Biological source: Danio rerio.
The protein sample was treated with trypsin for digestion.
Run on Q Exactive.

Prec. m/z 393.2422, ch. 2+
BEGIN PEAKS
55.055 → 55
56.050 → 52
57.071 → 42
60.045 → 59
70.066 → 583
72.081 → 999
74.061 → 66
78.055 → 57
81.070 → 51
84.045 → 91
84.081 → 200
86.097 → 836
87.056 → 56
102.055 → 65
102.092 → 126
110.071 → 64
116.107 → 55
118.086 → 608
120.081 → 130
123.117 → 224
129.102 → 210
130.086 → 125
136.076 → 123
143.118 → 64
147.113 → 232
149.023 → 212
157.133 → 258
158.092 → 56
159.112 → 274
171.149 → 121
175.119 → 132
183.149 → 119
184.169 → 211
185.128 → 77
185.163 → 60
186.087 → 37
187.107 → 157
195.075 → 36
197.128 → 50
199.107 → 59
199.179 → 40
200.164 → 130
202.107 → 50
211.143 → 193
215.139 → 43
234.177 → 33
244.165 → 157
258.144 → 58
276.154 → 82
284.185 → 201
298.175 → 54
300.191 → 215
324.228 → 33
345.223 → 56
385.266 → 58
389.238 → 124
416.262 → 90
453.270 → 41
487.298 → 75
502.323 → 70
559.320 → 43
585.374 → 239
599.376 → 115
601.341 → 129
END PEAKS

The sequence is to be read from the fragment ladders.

With a charge of 2+, the precursor at m/z 393.2422 amounts to 784.470 Da as a neutral molecule.

y series, C-terminal residue first, counted from water plus a proton (19.018):
y1 147.113: +128.095 = K
y2 276.154: +129.041 = E
y3 389.238: +113.084 = L/I
y4 502.323: +113.085 = L/I
y5 599.376: +97.053 = P
Intact peptide (MH+) less the final y ion: 186.10 = a gap that may be S + V (this step gives no order)

Sequence with mass gaps: <gap 186.10>PLLEK. Any L could be I.

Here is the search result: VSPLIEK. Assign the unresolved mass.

The gap of 186.10 is VS, calculated 186.100.
Its calculated mass is 784.469 Da, and the precursor gives 784.470.

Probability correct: 98%
Fragment annotation: 60.05 Imm-S; 70.07 Imm-P; 72.08 Imm-V; 84.05 Imm-E-H2O; 84.08 Imm-K-NH3; 86.10 Imm-L/I; 102.06 Imm-E; 129.10 y1-H2O; 130.09 y1-NH3; 147.11 y1; 159.11 a2; 183.15 PL-CO internal; 187.11 b2; 211.14 PL internal; 258.14 y2-H2O; 276.15 y2; 298.18 SPL internal; 300.19 y5²⁺; 324.23 PLI internal; 389.24 y3; 453.27 PLIE internal; 502.32 y4; 599.38 y5